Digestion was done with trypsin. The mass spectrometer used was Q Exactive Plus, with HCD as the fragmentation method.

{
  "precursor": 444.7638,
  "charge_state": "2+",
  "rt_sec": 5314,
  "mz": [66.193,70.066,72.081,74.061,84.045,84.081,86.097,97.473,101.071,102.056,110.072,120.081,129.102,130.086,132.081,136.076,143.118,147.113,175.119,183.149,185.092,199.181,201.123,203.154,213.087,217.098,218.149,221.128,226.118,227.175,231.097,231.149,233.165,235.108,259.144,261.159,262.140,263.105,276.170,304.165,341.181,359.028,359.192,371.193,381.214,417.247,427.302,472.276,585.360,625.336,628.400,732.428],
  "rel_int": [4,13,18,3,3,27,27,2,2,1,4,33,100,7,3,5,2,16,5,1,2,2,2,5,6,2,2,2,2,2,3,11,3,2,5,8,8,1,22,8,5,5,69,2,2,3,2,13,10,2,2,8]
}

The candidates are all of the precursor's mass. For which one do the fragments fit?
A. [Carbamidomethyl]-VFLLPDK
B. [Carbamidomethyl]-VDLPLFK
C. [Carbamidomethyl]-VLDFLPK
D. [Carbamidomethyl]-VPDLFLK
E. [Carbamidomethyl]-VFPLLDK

Answer: A ([Carbamidomethyl]-VFLLPDK). b and y ion matches: 8 for A, 2 for B, 2 for C, 2 for D and 5 for E.

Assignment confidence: 0.90
Peak labels:
147.113: y1
262.140: y2
359.192: y3
472.276: y4
585.360: y5
732.428: y6
304.165: b2
417.247: b3
130.086: y1-NH3
341.181: y3-H2O
129.102: a1
276.170: a2
185.092: internal-PD-CO
199.181: internal-LL-CO
213.087: internal-PD
227.175: internal-LL
233.165: internal-FL-CO
261.159: internal-FL
70.066: immonium P
72.081: immonium V
84.081: immonium K-NH3
86.097: immonium L/I
120.081: immonium F